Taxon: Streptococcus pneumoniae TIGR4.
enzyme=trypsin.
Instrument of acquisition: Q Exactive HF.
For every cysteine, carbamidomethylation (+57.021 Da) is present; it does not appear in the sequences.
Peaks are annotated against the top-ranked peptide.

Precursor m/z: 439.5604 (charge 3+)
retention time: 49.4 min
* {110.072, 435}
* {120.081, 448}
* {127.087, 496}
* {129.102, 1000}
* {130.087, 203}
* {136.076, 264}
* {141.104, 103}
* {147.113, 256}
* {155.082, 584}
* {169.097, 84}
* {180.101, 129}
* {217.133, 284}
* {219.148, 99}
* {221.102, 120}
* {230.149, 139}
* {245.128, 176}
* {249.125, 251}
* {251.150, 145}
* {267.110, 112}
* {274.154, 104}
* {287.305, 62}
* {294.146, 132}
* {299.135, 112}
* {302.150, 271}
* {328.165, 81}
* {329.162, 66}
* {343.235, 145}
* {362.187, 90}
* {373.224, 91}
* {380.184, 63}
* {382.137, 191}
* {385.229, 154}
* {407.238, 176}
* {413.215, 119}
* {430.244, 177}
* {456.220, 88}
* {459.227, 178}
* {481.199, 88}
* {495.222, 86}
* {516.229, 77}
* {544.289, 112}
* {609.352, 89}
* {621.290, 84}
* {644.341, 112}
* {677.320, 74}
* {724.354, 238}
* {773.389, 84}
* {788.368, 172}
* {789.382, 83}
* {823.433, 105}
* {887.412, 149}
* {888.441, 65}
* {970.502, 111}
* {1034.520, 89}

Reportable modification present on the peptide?
The answer is yes: oxidation on M10.

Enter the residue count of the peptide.
Peptide length = 11 residues.

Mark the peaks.
* 147.113 = y1
* 294.146 = y2
* 407.238 = y3
* 544.289 = y4
* 788.368 = y6
* 887.412 = y7
* 430.244 = b4
* 644.341 = b6
* 773.389 = b7
* 129.102 = y1-H2O
* 130.087 = y1-NH3
* 230.149 = y2-CH4SO
* 343.235 = y3-CH4SO
* 328.165 = y5-H2O++
* 823.433 = y7-CH4SO
* 970.502 = y8-CH4SO
* 169.097 = b2-NH3
* 413.215 = b4-NH3
* 302.150 = int. GPF
* 382.137 = int. DEH
* 459.227 = int. PFVD
* 495.222 = int. DEHL
* 110.072 = imm. H
* 120.081 = imm. F

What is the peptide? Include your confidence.
KGPFVDEHLM(ox)K
Assignment confidence: firm, 99%
Other contenders: none found

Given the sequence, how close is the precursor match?
We calculate m/z 439.5604, so the error is -0.1 ppm.

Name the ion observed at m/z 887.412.
m/z 887.412 = y7; the last 7 residues (VDEHLMK), charge 1+.

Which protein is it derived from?
Small ribosomal subunit protein uS19 (rpsS, P0A4B5), residues 7 to 17.

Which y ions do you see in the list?
y1, y2, y3, y4, y6 and y7.